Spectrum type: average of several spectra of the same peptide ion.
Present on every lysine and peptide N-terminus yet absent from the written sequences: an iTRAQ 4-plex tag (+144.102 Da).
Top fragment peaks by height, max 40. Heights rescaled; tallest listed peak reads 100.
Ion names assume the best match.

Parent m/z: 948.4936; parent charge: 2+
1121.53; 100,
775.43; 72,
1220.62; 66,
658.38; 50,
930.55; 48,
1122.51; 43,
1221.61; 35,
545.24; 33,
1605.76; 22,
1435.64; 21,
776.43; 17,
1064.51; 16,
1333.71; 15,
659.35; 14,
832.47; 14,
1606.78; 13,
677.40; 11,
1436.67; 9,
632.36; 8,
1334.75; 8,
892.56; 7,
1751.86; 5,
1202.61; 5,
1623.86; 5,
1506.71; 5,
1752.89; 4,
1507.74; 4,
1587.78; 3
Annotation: y7 = 892.56, y9 +DG = 1064.51, y10 +G = 1121.53, y11 +V = 1220.62, y12 +I = 1333.71, b6 = 775.43, b7 +G = 832.47, b13 = 1435.64, b14 +A = 1506.71, b15 +V = 1605.76, y11-H2O = 1202.61, b4-H2O = 545.24, b5-H2O = 658.38, b15-H2O = 1587.78, b5-H2O 13C = 659.35, b6 13C = 776.43, y10 13C = 1122.51, y11 13C = 1221.61, y12 13C = 1334.75, b13 13C = 1436.67, b14 13C = 1507.74, b15 13C = 1606.78
Top candidate: ETSTIVGDGSTQDAVK
Match probability: 99%
Modified residues: only the fixed ones | Molecular formula: C73[13C]6H134N20[15N]2O31 | Matched intensity: 88% | From protein: Chaperonin 60 subunit beta 1, chloroplastic (CPN60B1, P21240) | Residues the ladder does not order: E1-T4, D8-G9, S10-D13

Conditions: Material from Arabidopsis thaliana was analysed. Fragmented by CID. Fragment masses are of low resolution, good to about 0.5 m/z.